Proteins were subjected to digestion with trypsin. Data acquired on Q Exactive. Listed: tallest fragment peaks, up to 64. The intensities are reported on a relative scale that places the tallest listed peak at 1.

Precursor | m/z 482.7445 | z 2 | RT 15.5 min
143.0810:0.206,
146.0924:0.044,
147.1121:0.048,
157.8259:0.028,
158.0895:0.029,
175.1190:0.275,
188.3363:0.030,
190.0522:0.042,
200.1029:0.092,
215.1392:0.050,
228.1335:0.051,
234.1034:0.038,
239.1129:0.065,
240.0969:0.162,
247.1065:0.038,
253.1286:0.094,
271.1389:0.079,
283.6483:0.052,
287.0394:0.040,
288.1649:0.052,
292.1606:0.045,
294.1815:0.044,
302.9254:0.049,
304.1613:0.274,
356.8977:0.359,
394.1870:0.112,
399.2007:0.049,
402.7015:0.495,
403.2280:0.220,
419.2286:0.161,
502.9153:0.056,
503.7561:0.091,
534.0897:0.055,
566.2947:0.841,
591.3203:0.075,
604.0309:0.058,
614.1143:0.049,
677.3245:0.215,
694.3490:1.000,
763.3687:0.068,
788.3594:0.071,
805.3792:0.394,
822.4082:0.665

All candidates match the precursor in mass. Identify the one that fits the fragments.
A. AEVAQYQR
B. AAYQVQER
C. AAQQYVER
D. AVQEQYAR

C = AAQQYVER.

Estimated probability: 99%
What each peak is: 175.1190 = y1 +R | 304.1613 = y2 +E | 403.2280 = y3 +V | 566.2947 = y4 +Y | 283.6483 = y4 2+ | 694.3490 = y5 +Q | 822.4082 = y6 +Q | 143.0810 = b2 +AA | 271.1389 = b3 +Q | 399.2007 = b4 +Q | 158.0895 = y1-NH3 | 677.3245 = y5-NH3 | 805.3792 = y6-NH3 | 402.7015 = y6-H2O 2+ | 253.1286 = b3-H2O | 200.1029 = internal AQ